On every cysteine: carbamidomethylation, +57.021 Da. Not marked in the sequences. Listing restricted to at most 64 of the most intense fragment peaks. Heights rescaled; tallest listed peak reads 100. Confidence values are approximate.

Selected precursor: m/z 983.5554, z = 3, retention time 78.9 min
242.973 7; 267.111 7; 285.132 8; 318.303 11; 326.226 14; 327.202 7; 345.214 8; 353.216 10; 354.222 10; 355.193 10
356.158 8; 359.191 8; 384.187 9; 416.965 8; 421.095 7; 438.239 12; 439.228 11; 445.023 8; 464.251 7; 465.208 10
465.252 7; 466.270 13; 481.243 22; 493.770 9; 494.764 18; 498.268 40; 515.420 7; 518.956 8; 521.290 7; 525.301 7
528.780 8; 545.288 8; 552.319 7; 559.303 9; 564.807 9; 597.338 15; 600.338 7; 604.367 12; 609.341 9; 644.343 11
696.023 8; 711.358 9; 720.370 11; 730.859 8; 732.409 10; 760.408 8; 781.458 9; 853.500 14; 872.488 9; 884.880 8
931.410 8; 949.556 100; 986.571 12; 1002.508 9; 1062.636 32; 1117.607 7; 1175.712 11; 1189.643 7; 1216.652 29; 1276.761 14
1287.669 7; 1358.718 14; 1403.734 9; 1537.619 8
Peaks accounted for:
498.268: y4
597.338: y5
781.458: y7
949.556: y9
1062.636: y10
1175.712: y11
1276.761: y12
872.488: b8
493.770: b9++
1216.652: b11
1287.669: b12
644.343: b12++
1358.718: b13
384.187: y3-NH3
481.243: y4-NH3
466.270: y9-H2O++
355.193: b4-H2O
359.191: internal SGIT
Candidate: ATSLETLRNMVAAGSGITLLPALAVPPER
How sure: 0.90
PTMs: none
Monoisotopic mass: 2947.6165 Da
Bonds covered: 12 of 28
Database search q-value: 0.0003
Observed mass: 2947.644 Da
Order taken from the database: A1-R8, M10-V11, G14-I17, P21-A22, L23-A24, P26-R29

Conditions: Proteins were digested with trypsin.